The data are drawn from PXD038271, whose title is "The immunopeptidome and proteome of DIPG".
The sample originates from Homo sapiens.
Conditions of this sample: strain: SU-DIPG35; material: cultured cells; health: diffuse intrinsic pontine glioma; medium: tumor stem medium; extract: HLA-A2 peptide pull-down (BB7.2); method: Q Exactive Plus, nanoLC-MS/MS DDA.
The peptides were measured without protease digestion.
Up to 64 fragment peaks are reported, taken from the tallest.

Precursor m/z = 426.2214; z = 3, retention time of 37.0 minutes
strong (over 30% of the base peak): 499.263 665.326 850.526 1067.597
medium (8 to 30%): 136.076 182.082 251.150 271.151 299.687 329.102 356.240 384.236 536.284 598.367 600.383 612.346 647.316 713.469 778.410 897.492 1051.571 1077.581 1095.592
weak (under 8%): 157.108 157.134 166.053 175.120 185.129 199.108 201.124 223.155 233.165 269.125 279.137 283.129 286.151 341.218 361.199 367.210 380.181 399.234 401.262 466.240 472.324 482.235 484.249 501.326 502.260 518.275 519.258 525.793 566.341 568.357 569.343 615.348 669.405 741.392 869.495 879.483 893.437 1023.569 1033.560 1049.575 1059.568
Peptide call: RNLDIERPTY
Conf.: 99%
Elemental formula: C55H89N17O18
Calculated monoisotopic mass: 1275.6571 Da
Precursor mass error: -11.6 ppm
Intensity explained: 68%
Neutral mass: 1275.642 Da
Stretches of unproven order: R1-N2
Interpreted peaks: 136.08 = imm(Y); 182.08 = y1; 199.11 = int. PT; 271.15 = b2; 283.13 = y2; 286.15 = int. ER; 356.24 = a3; 367.21 = b3-NH3; 380.18 = y3; 384.24 = b3; 399.23 = int. IER; 482.24 = b4-NH3; 484.25 = int. ERPT; 499.26 = b4; 518.28 = y4-H2O; 519.26 = y4-NH3; 536.28 = y4; 612.35 = b5; 647.32 = y5-H2O; 665.33 = y5; 741.39 = b6; 778.41 = y6; 869.50 = a7; 879.48 = b7-H2O; 893.44 = y7; 897.49 = b7; 1067.60 = a9; 1077.58 = b9-H2O; 1095.59 = b9